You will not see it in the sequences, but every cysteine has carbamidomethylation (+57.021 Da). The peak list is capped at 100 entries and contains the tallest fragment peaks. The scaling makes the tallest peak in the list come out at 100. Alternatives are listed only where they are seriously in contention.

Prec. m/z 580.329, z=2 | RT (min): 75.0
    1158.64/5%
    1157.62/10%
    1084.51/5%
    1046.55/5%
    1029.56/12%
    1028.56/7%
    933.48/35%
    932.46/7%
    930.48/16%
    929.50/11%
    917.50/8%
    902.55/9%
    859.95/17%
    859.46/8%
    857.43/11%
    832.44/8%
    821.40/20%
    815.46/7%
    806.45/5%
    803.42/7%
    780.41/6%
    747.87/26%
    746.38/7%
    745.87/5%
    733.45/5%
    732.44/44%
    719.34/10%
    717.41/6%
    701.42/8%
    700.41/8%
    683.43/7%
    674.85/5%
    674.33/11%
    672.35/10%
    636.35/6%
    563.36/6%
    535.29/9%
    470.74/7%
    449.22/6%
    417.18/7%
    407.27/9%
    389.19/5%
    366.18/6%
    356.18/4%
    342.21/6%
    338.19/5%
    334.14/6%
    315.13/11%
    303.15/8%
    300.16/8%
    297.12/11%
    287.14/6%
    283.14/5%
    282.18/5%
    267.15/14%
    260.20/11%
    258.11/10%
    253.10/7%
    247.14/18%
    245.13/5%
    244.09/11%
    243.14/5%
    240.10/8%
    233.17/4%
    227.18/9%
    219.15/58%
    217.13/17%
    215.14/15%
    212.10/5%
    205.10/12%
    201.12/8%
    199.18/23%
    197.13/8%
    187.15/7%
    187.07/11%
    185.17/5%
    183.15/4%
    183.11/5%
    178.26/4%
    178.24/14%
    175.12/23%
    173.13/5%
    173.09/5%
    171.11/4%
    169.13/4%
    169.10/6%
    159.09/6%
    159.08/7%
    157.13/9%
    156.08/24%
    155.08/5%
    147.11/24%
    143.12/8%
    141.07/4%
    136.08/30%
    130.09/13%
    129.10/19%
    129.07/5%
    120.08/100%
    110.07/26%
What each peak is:
y1: 175.12
y6: 732.44
y8: 902.55
b2: 258.11
b3: 315.13
b2-H2O: 240.10
b3-H2O: 297.12
a3: 287.14
F immonium: 120.08
Ranking:
1. EQGLPVTIFR	high, 90%
Modified residues: none; Formula: C53H86N14O15; Calculated monoisotopic mass: 1158.6397 Da; Matched intensity: 20%; Cleavages seen: 4 of 9; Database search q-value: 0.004; Observed mass: 1158.643 Da

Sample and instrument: Biological source: Moorella thermoacetica ATCC 39073. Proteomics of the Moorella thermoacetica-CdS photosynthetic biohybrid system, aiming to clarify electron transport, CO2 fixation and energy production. Recorded for this sample: strain: ATCC 39073. Proteins were digested with trypsin. Peptides were fragmented with HCD and the spectra were recorded on Orbitrap Fusion Lumos.